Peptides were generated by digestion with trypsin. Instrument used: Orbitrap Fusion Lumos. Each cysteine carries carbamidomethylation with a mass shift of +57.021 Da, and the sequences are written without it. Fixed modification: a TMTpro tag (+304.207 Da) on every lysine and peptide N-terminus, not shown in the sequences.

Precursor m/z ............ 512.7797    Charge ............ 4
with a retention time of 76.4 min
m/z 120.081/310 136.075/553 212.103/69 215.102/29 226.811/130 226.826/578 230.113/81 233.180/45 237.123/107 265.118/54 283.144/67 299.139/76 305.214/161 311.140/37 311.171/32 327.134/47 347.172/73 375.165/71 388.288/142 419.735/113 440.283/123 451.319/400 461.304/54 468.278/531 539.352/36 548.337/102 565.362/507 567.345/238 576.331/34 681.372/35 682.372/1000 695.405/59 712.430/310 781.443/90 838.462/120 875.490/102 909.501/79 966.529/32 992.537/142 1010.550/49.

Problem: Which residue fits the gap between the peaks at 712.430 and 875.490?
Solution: Taking the difference yields 163.060, in agreement with tyrosine (Y), residue mass 163.063.

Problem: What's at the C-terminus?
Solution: It is lysine (K).

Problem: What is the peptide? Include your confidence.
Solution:
1. YVDVGATYYFNK 0.99

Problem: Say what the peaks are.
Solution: 451.319 (y1), 565.362 (y2), 712.430 (y3), 875.490 (y4), 468.278 (b1), 567.345 (b2), 682.372 (b3), 781.443 (b4), 838.462 (b5), 909.501 (b6), 1010.550 (b7), 548.337 (y2-17), 695.405 (y3-17), 992.537 (b7-18), 440.283 (a1), 539.352 (a2), 212.103 (GAT-18 internal), 215.102 (VD internal), 230.113 (GAT internal), 237.123 (TY-28 internal), 265.118 (TY internal), 283.144 (YF-28 internal), 299.139 (YY-28 internal), 311.140 (YF internal), 327.134 (YY internal), 120.081 (F immonium), 136.075 (Y immonium), 305.214 (intact tag)

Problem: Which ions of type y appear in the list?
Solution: y1, y2, y3 and y4.